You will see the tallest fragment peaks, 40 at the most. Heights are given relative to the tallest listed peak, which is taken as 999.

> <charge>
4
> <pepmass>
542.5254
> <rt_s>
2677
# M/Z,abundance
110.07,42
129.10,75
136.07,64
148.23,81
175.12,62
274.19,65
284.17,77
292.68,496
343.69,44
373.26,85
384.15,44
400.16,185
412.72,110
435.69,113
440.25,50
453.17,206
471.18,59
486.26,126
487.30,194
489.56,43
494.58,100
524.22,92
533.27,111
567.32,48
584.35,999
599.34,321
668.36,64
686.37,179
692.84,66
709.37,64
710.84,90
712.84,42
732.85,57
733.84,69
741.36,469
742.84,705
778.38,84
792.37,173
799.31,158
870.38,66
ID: KLEDLSPSTHNM[Oxidation]DVPNVVR 99%
Elemental formula: C91H151N27O32S | Backbone bonds with an ion: 10 of 18 | Precursor neutral mass: 2166.072 Da | Residues the ladder does not order: K1-D4, S8-D13
Annotated peaks:
- y1, 175.12
- y2, 274.19
- y3, 373.26
- y4, 487.30
- y5, 584.35
- y5++, 292.68
- y12++, 692.84
- y13++, 741.36
- y13+++, 494.58
- b4, 486.26
- b5, 599.34
- b6, 686.37
- b6++, 343.69
- b13++, 742.84
- b14++, 792.37
- y5-NH3, 567.32
- y5-NH3++, 284.17
- y13-CH4SO++, 709.37
- y13-NH3++, 732.85
- b6-H2O, 668.36
- b13-H2O++, 733.84
- imm(H), 110.07

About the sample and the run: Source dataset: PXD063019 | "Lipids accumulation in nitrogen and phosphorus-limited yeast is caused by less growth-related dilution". Species in the dataset: Yarrowia lipolytica and Rhodotorula toruloides. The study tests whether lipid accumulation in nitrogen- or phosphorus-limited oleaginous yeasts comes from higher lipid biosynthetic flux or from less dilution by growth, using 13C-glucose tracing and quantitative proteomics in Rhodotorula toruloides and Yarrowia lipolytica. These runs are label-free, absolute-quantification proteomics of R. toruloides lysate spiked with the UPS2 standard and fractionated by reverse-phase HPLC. Sample details: strain: IFO0880; material: cells; method: label-free data-dependent acquisition, Orbitrap Fusion Lumos. Peptides were produced with trypsin as the protease. Tandem mass spectra were obtained by HCD.